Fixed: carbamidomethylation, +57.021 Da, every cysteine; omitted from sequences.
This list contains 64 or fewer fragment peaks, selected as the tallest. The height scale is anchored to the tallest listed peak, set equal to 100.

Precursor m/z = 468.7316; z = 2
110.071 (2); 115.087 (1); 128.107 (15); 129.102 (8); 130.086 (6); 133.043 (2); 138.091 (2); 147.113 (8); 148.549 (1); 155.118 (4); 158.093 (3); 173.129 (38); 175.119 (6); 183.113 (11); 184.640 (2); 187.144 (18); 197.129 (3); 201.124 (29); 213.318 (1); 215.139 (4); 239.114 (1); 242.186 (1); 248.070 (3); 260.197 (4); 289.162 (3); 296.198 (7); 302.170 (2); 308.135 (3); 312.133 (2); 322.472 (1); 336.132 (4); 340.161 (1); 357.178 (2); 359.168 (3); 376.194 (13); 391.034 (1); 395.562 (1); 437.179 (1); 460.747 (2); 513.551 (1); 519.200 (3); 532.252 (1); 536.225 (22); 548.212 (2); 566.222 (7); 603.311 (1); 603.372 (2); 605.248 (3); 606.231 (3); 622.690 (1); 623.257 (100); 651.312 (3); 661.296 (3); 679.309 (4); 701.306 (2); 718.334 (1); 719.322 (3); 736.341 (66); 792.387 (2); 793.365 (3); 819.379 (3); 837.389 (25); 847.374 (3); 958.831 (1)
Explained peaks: y1 at 175.119 | y3 at 289.162 | y4 at 376.194 | y5 at 536.225 | y6 at 623.257 | y6++ at 312.133 | y7 at 736.341 | y8 at 837.389 | b2 at 201.124 | y1-NH3 at 158.093 | y4-NH3 at 359.168 | y5-NH3 at 519.200 | y6-H2O at 605.248 | y6-NH3 at 606.231 | y7-H2O at 718.334 | y8-H2O at 819.379 | b2-H2O at 183.113 | b3-H2O at 296.198 | a2 at 173.129 | TI-CO internal at 187.144 | TI-H2O internal at 197.129 | TI internal at 215.139 | SC internal at 248.070 | TIS internal at 302.170 | Imm-C(cam) at 133.043
Assignment: VTISCSGGR, confident, 99%
Formula: C36H65N13O14S; Calculated monoisotopic mass: 935.4495 Da; Precursor error: -0.9 ppm; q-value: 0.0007; Precursor neutral mass: 935.449 Da; Order taken from the database: none

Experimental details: Digestion: trypsin. Instrument: Q Exactive.